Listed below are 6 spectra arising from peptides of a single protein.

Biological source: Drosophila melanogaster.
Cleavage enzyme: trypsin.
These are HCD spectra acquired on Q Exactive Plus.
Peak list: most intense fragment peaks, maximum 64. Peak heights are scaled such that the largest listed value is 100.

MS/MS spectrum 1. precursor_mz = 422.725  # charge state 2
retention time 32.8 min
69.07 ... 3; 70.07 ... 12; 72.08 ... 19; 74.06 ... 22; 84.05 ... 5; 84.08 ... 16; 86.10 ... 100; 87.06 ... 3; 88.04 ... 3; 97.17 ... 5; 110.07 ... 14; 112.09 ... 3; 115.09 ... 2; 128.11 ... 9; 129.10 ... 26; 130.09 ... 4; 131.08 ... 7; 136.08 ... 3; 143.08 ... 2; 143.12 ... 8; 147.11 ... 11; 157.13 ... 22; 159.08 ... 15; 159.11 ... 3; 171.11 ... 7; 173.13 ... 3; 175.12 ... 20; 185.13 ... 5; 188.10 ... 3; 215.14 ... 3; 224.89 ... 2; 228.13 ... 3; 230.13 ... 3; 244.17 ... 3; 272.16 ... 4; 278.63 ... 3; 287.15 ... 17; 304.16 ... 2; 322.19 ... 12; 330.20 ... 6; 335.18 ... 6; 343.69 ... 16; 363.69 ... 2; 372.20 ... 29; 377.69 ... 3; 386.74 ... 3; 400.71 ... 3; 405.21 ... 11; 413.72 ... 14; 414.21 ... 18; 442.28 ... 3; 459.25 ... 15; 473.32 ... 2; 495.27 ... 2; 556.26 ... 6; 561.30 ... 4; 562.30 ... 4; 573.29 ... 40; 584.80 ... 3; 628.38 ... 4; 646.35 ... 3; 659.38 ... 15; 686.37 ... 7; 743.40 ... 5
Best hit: TGINHFR
Match confidence: 99%
Fragment annotation:
69.07 ... 3 (?); 70.07 ... 12 (?); 72.08 ... 19 (?); 74.06 ... 22 (a1); 84.05 ... 5 (?); 84.08 ... 16 (?); 86.10 ... 100 (immonium L/I); 87.06 ... 3 (immonium N); 88.04 ... 3 (?); 97.17 ... 5 (?); 110.07 ... 14 (immonium H); 112.09 ... 3 (immonium R-NH3); 115.09 ... 2 (?); 128.11 ... 9 (?); 129.10 ... 26 (?); 130.09 ... 4 (?); 131.08 ... 7 (a2); 136.08 ... 3 (?); 143.08 ... 2 (?); 143.12 ... 8 (internal-GI-CO); 147.11 ... 11 (?); 157.13 ... 22 (?); 159.08 ... 15 (b2); 159.11 ... 3 (?); 171.11 ... 7 (internal-GI); 173.13 ... 3 (?); 175.12 ... 20 (y1); 185.13 ... 5 (?); 188.10 ... 3 (?); 215.14 ... 3 (?); 224.89 ... 2 (?); 228.13 ... 3 (internal-IN); 230.13 ... 3 (?); 244.17 ... 3 (a3); 272.16 ... 4 (b3); 278.63 ... 3 (y4-NH3++); 287.15 ... 17 (y4++); 304.16 ... 2 (?); 322.19 ... 12 (y2); 330.20 ... 6 (?); 335.18 ... 6 (y5-NH3++); 343.69 ... 16 (y5++); 363.69 ... 2 (y6-NH3++); 372.20 ... 29 (y6++); 377.69 ... 3 (?); 386.74 ... 3 (?); 400.71 ... 3 (?); 405.21 ... 11 (?); 413.72 ... 14 (parent-H2O++); 414.21 ... 18 (parent-NH3++); 442.28 ... 3 (?); 459.25 ... 15 (y3); 473.32 ... 2 (?); 495.27 ... 2 (?); 556.26 ... 6 (y4-NH3); 561.30 ... 4 (?); 562.30 ... 4 (?); 573.29 ... 40 (y4); 584.80 ... 3 (?); 628.38 ... 4 (?); 646.35 ... 3 (?); 659.38 ... 15 (?); 686.37 ... 7 (y5); 743.40 ... 5 (y6)

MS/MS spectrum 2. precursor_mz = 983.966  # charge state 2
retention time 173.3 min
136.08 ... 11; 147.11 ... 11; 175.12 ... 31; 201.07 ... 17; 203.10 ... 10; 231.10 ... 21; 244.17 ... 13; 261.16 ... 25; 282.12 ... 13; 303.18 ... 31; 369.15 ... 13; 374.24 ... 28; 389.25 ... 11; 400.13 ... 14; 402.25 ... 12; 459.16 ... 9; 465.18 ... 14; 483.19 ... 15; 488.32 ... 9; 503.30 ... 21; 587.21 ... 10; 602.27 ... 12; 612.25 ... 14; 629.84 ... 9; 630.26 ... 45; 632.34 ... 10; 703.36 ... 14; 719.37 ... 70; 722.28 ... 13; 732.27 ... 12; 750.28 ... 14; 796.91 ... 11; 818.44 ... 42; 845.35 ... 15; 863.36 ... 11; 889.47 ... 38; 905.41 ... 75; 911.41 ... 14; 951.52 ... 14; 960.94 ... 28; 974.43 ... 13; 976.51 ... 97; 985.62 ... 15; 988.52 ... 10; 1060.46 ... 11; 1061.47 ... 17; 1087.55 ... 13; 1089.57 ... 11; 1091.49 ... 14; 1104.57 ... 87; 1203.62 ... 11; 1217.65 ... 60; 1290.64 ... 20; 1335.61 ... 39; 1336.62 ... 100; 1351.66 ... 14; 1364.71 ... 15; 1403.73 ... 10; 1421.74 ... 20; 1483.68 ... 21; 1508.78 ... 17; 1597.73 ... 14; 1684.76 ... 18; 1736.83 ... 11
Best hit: TEC(nem)SGFLQSAVSETVQR
Match confidence: 99%
Fragment annotation:
136.08 ... 11 (?); 147.11 ... 11 (?); 175.12 ... 31 (y1); 201.07 ... 17 (?); 203.10 ... 10 (a2); 231.10 ... 21 (b2); 244.17 ... 13 (?); 261.16 ... 25 (internal-FL); 282.12 ... 13 (?); 303.18 ... 31 (y2); 369.15 ... 13 (?); 374.24 ... 28 (?); 389.25 ... 11 (?); 400.13 ... 14 (?); 402.25 ... 12 (y3); 459.16 ... 9 (b3); 465.18 ... 14 (?); 483.19 ... 15 (?); 488.32 ... 9 (?); 503.30 ... 21 (y4); 587.21 ... 10 (?); 602.27 ... 12 (?); 612.25 ... 14 (?); 629.84 ... 9 (?); 630.26 ... 45 (?); 632.34 ... 10 (y5); 703.36 ... 14 (?); 719.37 ... 70 (y6); 722.28 ... 13 (a6); 732.27 ... 12 (b6-H2O); 750.28 ... 14 (b6); 796.91 ... 11 (?); 818.44 ... 42 (y7); 845.35 ... 15 (b7-H2O); 863.36 ... 11 (b7); 889.47 ... 38 (y8); 905.41 ... 75 (?); 911.41 ... 14 (?); 951.52 ... 14 (?); 960.94 ... 28 (?); 974.43 ... 13 (?); 976.51 ... 97 (y9); 985.62 ... 15 (?); 988.52 ... 10 (?); 1060.46 ... 11 (?); 1061.47 ... 17 (?); 1087.55 ... 13 (y10-NH3); 1089.57 ... 11 (?); 1091.49 ... 14 (?); 1104.57 ... 87 (y10); 1203.62 ... 11 (?); 1217.65 ... 60 (y11); 1290.64 ... 20 (?); 1335.61 ... 39 (?); 1336.62 ... 100 (?); 1351.66 ... 14 (?); 1364.71 ... 15 (y12); 1403.73 ... 10 (y13-H2O); 1421.74 ... 20 (y13); 1483.68 ... 21 (?); 1508.78 ... 17 (y14); 1597.73 ... 14 (?); 1684.76 ... 18 (?); 1736.83 ... 11 (y15)

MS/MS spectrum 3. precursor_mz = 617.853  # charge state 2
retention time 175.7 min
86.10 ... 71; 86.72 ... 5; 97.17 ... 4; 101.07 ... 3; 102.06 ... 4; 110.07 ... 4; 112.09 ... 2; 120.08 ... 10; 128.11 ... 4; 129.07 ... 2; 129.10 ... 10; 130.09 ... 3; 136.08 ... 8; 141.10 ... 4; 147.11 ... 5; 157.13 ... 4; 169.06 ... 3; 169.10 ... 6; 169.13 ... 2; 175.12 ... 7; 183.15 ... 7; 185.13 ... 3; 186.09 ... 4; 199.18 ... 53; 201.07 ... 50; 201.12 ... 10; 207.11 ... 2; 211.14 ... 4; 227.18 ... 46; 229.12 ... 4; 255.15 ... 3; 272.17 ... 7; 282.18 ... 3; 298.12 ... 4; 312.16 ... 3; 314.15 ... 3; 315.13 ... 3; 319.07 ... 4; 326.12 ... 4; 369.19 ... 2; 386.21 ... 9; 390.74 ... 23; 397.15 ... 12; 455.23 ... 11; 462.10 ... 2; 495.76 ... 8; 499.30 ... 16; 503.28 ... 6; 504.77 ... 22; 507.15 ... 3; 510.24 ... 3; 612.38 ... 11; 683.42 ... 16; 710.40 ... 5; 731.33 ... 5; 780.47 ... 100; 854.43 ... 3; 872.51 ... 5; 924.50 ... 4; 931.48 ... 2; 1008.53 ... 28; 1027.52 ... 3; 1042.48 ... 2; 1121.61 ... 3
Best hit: LLC(nem)PALLNPR
Match confidence: 99%
Fragment annotation:
86.10 ... 71 (immonium L/I); 86.72 ... 5 (?); 97.17 ... 4 (?); 101.07 ... 3 (?); 102.06 ... 4 (?); 110.07 ... 4 (?); 112.09 ... 2 (immonium R-NH3); 120.08 ... 10 (?); 128.11 ... 4 (?); 129.07 ... 2 (?); 129.10 ... 10 (?); 130.09 ... 3 (?); 136.08 ... 8 (?); 141.10 ... 4 (internal-PA-CO); 147.11 ... 5 (?); 157.13 ... 4 (internal-AL-CO); 169.06 ... 3 (?); 169.10 ... 6 (internal-PA); 169.13 ... 2 (?); 175.12 ... 7 (y1); 183.15 ... 7 (?); 185.13 ... 3 (internal-AL); 186.09 ... 4 (?); 199.18 ... 53 (a2); 201.07 ... 50 (?); 201.12 ... 10 (?); 207.11 ... 2 (?); 211.14 ... 4 (?); 227.18 ... 46 (b2); 229.12 ... 4 (?); 255.15 ... 3 (y2-NH3); 272.17 ... 7 (y2); 282.18 ... 3 (internal-PAL); 298.12 ... 4 (internal-C(nem)P-CO); 312.16 ... 3 (?); 314.15 ... 3 (?); 315.13 ... 3 (?); 319.07 ... 4 (?); 326.12 ... 4 (internal-C(nem)P); 369.19 ... 2 (y3-NH3); 386.21 ... 9 (y3); 390.74 ... 23 (y7++); 397.15 ... 12 (internal-C(nem)PA); 455.23 ... 11 (b3); 462.10 ... 2 (?); 495.76 ... 8 (?); 499.30 ... 16 (y4); 503.28 ... 6 (?); 504.77 ... 22 (y8++); 507.15 ... 3 (?); 510.24 ... 3 (internal-LC(nem)PA); 612.38 ... 11 (y5); 683.42 ... 16 (y6); 710.40 ... 5 (?); 731.33 ... 5 (?); 780.47 ... 100 (y7); 854.43 ... 3 (?); 872.51 ... 5 (?); 924.50 ... 4 (?); 931.48 ... 2 (?); 1008.53 ... 28 (y8); 1027.52 ... 3 (?); 1042.48 ... 2 (?); 1121.61 ... 3 (y9)

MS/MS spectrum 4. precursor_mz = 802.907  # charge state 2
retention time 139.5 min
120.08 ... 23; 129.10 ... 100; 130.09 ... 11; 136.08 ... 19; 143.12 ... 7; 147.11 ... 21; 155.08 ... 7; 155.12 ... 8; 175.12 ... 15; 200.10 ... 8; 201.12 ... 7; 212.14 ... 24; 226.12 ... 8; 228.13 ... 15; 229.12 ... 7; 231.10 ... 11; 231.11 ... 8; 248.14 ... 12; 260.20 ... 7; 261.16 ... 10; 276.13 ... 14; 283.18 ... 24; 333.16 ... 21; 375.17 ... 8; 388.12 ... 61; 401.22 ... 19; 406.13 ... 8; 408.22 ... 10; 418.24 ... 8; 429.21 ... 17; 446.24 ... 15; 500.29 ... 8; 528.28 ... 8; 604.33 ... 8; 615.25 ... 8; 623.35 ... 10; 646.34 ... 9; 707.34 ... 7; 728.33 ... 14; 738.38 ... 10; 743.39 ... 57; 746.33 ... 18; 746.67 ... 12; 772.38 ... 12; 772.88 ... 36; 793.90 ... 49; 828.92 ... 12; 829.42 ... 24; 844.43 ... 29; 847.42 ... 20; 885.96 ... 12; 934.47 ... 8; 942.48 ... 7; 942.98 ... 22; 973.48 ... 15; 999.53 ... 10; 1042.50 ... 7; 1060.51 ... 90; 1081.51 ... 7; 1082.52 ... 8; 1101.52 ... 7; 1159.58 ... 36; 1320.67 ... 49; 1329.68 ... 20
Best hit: QFGLVSETPPMAATR
Match confidence: 99%
Fragment annotation:
120.08 ... 23 (immonium F); 129.10 ... 100 (?); 130.09 ... 11 (?); 136.08 ... 19 (?); 143.12 ... 7 (?); 147.11 ... 21 (?); 155.08 ... 7 (?); 155.12 ... 8 (?); 175.12 ... 15 (y1); 200.10 ... 8 (?); 201.12 ... 7 (?); 212.14 ... 24 (?); 226.12 ... 8 (?); 228.13 ... 15 (?); 229.12 ... 7 (?); 231.10 ... 11 (?); 231.11 ... 8 (?); 248.14 ... 12 (a2); 260.20 ... 7 (?); 261.16 ... 10 (?); 276.13 ... 14 (b2); 283.18 ... 24 (?); 333.16 ... 21 (b3); 375.17 ... 8 (internal-MAAT); 388.12 ... 61 (?); 401.22 ... 19 (y4-NH3); 406.13 ... 8 (?); 408.22 ... 10 (?); 418.24 ... 8 (y4); 429.21 ... 17 (b4-NH3); 446.24 ... 15 (b4); 500.29 ... 8 (?); 528.28 ... 8 (b5-NH3); 604.33 ... 8 (?); 615.25 ... 8 (?); 623.35 ... 10 (?); 646.34 ... 9 (y6); 707.34 ... 7 (?); 728.33 ... 14 (?); 738.38 ... 10 (?); 743.39 ... 57 (y7); 746.33 ... 18 (?); 746.67 ... 12 (?); 772.38 ... 12 (?); 772.88 ... 36 (?); 793.90 ... 49 (parent-H2O++); 828.92 ... 12 (?); 829.42 ... 24 (?); 844.43 ... 29 (y8); 847.42 ... 20 (?); 885.96 ... 12 (?); 934.47 ... 8 (?); 942.48 ... 7 (?); 942.98 ... 22 (?); 973.48 ... 15 (y9); 999.53 ... 10 (?); 1042.50 ... 7 (y10-H2O); 1060.51 ... 90 (y10); 1081.51 ... 7 (?); 1082.52 ... 8 (?); 1101.52 ... 7 (?); 1159.58 ... 36 (y11); 1320.67 ... 49 (?); 1329.68 ... 20 (y13)

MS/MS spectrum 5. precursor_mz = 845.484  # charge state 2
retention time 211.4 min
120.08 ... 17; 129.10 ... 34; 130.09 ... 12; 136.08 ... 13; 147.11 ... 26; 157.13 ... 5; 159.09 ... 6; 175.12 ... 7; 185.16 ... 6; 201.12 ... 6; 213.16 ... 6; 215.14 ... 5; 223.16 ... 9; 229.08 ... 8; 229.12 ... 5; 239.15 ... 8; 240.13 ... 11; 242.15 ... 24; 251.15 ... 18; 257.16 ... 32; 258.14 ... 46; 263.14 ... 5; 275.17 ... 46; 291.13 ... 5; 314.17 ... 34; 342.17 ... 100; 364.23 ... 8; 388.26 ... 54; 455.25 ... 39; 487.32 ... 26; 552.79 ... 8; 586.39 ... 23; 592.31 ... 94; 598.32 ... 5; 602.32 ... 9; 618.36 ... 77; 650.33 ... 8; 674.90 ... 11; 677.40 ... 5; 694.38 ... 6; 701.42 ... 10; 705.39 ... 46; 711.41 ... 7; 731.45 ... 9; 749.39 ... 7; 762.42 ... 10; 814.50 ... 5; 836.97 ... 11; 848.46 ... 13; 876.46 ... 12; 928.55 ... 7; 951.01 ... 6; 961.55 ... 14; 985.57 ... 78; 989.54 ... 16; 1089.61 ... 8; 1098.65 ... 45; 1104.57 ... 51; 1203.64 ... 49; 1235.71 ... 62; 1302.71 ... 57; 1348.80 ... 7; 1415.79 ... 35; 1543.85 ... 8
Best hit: (ac)-ADLIHLGNIDVVIQK
Match confidence: 99%
Fragment annotation:
120.08 ... 17 (?); 129.10 ... 34 (y1-H2O); 130.09 ... 12 (y1-NH3); 136.08 ... 13 (?); 147.11 ... 26 (y1); 157.13 ... 5 (?); 159.09 ... 6 (?); 175.12 ... 7 (?); 185.16 ... 6 (internal-VI-CO); 201.12 ... 6 (internal-DL-CO); 213.16 ... 6 (internal-VI); 215.14 ... 5 (?); 223.16 ... 9 (internal-IH-CO); 229.08 ... 8 (b2); 229.12 ... 5 (internal-DL); 239.15 ... 8 (?); 240.13 ... 11 (?); 242.15 ... 24 (internal-IQ); 251.15 ... 18 (internal-IH); 257.16 ... 32 (y2-H2O); 258.14 ... 46 (y2-NH3); 263.14 ... 5 (?); 275.17 ... 46 (y2); 291.13 ... 5 (?); 314.17 ... 34 (a3); 342.17 ... 100 (b3); 364.23 ... 8 (internal-LIH); 388.26 ... 54 (y3); 455.25 ... 39 (b4); 487.32 ... 26 (y4); 552.79 ... 8 (b10++); 586.39 ... 23 (y5); 592.31 ... 94 (b5); 598.32 ... 5 (?); 602.32 ... 9 (b11++); 618.36 ... 77 (y11++); 650.33 ... 8 (?); 674.90 ... 11 (y12++); 677.40 ... 5 (a6); 694.38 ... 6 (?); 701.42 ... 10 (y6); 705.39 ... 46 (b6); 711.41 ... 7 (?); 731.45 ... 9 (y13++); 749.39 ... 7 (?); 762.42 ... 10 (b7); 814.50 ... 5 (y7); 836.97 ... 11 (parent-NH3++); 848.46 ... 13 (a8); 876.46 ... 12 (b8); 928.55 ... 7 (y8); 951.01 ... 6 (?); 961.55 ... 14 (a9); 985.57 ... 78 (y9); 989.54 ... 16 (b9); 1089.61 ... 8 (?); 1098.65 ... 45 (y10); 1104.57 ... 51 (b10); 1203.64 ... 49 (b11); 1235.71 ... 62 (y11); 1302.71 ... 57 (b12); 1348.80 ... 7 (y12); 1415.79 ... 35 (b13); 1543.85 ... 8 (b14)

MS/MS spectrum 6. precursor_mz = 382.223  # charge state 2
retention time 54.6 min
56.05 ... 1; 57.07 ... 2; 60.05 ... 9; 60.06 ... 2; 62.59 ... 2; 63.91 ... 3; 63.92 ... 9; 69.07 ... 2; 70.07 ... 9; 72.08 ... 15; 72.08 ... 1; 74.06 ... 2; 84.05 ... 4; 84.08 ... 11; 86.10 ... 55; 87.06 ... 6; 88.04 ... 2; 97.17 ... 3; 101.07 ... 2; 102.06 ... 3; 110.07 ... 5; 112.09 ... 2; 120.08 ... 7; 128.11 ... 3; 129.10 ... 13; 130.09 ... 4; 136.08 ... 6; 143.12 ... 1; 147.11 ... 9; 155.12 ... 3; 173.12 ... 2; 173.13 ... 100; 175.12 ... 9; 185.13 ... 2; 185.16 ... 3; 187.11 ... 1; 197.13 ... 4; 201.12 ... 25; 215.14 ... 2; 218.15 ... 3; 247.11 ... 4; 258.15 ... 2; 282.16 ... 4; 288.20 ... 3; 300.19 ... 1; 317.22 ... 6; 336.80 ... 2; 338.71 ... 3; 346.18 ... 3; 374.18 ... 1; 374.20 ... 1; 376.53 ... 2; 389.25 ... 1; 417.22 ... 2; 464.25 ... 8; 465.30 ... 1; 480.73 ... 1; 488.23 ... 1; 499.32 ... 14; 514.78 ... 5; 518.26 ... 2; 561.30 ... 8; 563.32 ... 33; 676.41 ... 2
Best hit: SLVM(ox)VAK
Match confidence: 99%
Fragment annotation:
56.05 ... 1 (?); 57.07 ... 2 (?); 60.05 ... 9 (a1); 60.06 ... 2 (?); 62.59 ... 2 (?); 63.91 ... 3 (?); 63.92 ... 9 (?); 69.07 ... 2 (?); 70.07 ... 9 (?); 72.08 ... 15 (immonium V); 72.08 ... 1 (?); 74.06 ... 2 (?); 84.05 ... 4 (?); 84.08 ... 11 (immonium K-NH3); 86.10 ... 55 (immonium L/I); 87.06 ... 6 (?); 88.04 ... 2 (?); 97.17 ... 3 (?); 101.07 ... 2 (?); 102.06 ... 3 (?); 110.07 ... 5 (?); 112.09 ... 2 (?); 120.08 ... 7 (?); 128.11 ... 3 (?); 129.10 ... 13 (y1-H2O); 130.09 ... 4 (y1-NH3); 136.08 ... 6 (?); 143.12 ... 1 (?); 147.11 ... 9 (y1); 155.12 ... 3 (?); 173.12 ... 2 (?); 173.13 ... 100 (a2); 175.12 ... 9 (?); 185.13 ... 2 (?); 185.16 ... 3 (?); 187.11 ... 1 (?); 197.13 ... 4 (?); 201.12 ... 25 (b2); 215.14 ... 2 (?); 218.15 ... 3 (y2); 247.11 ... 4 (internal-VM(ox)); 258.15 ... 2 (?); 282.16 ... 4 (y5++); 288.20 ... 3 (?); 300.19 ... 1 (b3); 317.22 ... 6 (y3); 336.80 ... 2 (?); 338.71 ... 3 (y6++); 346.18 ... 3 (internal-VM(ox)V); 374.18 ... 1 (?); 374.20 ... 1 (?); 376.53 ... 2 (?); 389.25 ... 1 (?); 417.22 ... 2 (internal-VM(ox)VA); 464.25 ... 8 (y4); 465.30 ... 1 (?); 480.73 ... 1 (?); 488.23 ... 1 (?); 499.32 ... 14 (y5-CH4SO); 514.78 ... 5 (?); 518.26 ... 2 (?); 561.30 ... 8 (?); 563.32 ... 33 (y5); 676.41 ... 2 (y6)

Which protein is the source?
GH13542p (vap, Q8IR23).

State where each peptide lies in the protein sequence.
ADLIHLGNIDVVIQK (2-16), TGINHFR (127-133), TECSGFLQSAVSETVQR (710-726), LLCPALLNPR (810-819), QFGLVSETPPMAATR (820-834), SLVMVAK (835-841).

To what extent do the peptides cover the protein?
71 of 954 amino acid residues (7%).